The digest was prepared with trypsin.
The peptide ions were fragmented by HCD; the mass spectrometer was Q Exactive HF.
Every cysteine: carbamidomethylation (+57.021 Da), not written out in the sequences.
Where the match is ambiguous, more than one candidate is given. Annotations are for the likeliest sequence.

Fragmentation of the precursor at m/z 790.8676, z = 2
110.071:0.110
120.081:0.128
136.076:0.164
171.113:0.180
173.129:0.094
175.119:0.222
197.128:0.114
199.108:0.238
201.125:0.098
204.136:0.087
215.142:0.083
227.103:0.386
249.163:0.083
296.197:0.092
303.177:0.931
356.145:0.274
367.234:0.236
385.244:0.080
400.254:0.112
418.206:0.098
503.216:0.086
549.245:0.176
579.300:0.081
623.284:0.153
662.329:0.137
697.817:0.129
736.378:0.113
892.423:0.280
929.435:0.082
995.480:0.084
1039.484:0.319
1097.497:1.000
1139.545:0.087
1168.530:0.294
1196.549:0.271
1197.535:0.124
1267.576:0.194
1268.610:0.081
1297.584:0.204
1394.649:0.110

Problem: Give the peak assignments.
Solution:
  175.119 y1 +R
  303.177 y2 +Q
  418.206 y3 +N[Deamidated]
  549.245 y4 +M
  662.329 y5 +I
  892.423 y7 +TE
  1039.484 y8 +F
  1168.530 y9 +E
  1297.584 y10 +E
  697.817 y11++ +P
  356.145 internal PEE
  503.216 internal PEEF
  120.081 imm(F)

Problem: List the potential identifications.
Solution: VSPEEFTEIMN[Deamidated]QR 98%

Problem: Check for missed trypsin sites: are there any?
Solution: Missed cleavages: none.

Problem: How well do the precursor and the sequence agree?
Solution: The error is +1.2 ppm, given a calculated m/z of 790.8667.